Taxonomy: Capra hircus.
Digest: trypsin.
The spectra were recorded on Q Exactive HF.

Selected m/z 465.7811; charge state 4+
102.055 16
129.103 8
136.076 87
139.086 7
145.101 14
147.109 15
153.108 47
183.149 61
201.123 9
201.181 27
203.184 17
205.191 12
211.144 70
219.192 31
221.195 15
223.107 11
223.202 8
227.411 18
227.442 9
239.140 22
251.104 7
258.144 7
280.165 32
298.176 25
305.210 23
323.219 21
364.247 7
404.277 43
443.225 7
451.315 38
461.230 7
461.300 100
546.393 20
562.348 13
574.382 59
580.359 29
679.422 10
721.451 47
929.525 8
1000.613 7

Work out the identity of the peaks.
461.300 = b2 | 136.076 = immonium Y | 211.144 = internal PI | 183.149 = internal PI-CO | 574.382 = b3 | 721.451 = b4 | 404.277 = b1 | 451.315 = y1 | 280.165 = internal PIS-H2O | 580.359 = y2 | 298.176 = internal PIS | 305.210 = intact tag | 546.393 = a3 | 102.055 = immonium E | 562.348 = y2-H2O | 679.422 = y3 | 201.123 = internal IS | 929.525 = y5 | 1000.613 = b7-H2O

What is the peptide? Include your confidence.
  [iTRAQ8plex]-VGIFPISYVEK[iTRAQ8plex], near certain

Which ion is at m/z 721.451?
mz=721.451; ion=b4; description=the first 4 residues (VGIF), charge 1+